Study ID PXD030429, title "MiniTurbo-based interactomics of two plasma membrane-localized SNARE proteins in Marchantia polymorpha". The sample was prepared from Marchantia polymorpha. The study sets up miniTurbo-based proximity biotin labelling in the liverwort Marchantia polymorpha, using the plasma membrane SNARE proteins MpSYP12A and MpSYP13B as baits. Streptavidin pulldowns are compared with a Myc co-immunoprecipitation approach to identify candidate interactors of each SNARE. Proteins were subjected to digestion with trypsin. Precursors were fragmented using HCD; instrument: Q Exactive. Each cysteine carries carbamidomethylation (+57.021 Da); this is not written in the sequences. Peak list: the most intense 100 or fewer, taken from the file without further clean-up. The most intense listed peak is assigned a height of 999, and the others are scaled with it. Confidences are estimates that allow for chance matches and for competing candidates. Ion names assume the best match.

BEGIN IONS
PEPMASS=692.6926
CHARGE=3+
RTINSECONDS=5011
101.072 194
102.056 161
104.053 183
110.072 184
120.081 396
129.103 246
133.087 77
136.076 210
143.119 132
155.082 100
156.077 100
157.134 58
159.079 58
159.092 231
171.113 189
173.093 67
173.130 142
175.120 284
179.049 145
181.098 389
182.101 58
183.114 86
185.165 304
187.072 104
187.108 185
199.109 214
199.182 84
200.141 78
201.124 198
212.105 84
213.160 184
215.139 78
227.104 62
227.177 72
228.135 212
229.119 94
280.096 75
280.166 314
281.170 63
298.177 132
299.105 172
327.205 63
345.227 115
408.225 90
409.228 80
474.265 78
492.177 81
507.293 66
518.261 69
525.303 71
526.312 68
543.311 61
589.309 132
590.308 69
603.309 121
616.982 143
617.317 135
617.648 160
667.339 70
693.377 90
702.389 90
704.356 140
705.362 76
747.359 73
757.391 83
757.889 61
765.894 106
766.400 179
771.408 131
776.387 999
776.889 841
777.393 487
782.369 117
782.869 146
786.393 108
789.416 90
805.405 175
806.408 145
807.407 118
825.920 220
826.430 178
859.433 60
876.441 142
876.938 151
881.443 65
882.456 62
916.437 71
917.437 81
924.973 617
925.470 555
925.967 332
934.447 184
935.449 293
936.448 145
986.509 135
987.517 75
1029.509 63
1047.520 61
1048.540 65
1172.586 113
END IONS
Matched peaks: no assignments
Sequences that fit: no reliable match